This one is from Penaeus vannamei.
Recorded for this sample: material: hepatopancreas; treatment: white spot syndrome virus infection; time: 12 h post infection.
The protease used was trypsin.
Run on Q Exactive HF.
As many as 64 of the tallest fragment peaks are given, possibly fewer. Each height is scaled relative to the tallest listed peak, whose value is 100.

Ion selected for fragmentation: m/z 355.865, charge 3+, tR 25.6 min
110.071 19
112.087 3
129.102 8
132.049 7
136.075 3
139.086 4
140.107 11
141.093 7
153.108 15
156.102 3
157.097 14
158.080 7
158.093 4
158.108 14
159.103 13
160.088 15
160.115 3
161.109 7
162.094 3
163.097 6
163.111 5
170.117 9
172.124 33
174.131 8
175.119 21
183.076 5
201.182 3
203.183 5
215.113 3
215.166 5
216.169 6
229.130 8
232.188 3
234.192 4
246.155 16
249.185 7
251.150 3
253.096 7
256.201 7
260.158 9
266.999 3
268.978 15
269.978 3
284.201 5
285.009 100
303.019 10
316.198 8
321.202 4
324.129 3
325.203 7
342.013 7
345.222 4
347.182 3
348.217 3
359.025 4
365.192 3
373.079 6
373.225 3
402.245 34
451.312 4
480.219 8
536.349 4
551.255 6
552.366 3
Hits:
1. NLHDALGVAR, probability 0.99
Molecular formula: C45H76N16O14 | Monoisotopic mass: 1064.5727 Da | Matched intensity: 23% | Bond coverage: 7 of 9 | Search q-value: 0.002 | Protein match: T-complex protein 1 subunit gamma (C7M84_004987, A0A3R7MH58) | Species: Penaeus vannamei | Precursor neutral mass: 1064.573 Da | Order not fixed by the main ion series: N1-H3
Identified fragments: 110.071 -> imm. H, 112.087 -> imm. R-NH3, 158.093 -> y1-NH3, 175.119 -> y1, 229.130 -> y2-NH3, 246.155 -> y2, 324.129 -> int. HDA, 345.222 -> y3, 347.182 -> b3-H2O, 365.192 -> b3, 402.245 -> y4, 480.219 -> b4, 551.255 -> b5